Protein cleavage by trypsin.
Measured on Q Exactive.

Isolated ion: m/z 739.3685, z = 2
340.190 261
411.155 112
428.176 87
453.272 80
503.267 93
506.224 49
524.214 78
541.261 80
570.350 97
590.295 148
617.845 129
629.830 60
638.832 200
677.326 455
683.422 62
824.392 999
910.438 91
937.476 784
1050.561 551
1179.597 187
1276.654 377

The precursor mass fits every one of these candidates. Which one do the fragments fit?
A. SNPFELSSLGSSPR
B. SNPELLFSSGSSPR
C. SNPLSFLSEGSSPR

It's B: SNPELLFSSGSSPR.

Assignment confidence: near certain
Fragment assignments:
y(5)	503.267
y(6)	590.295
y(7)	677.326
y(8)	824.392
y(9)	937.476
y(10)	1050.561
y(11)	1179.597
y(12)	1276.654
y(12)++	638.832
b(4)	428.176
b(5)	541.261
y(12)-H2O++	629.830
b(4)-NH3	411.155
int PEL	340.190
int PELL	453.272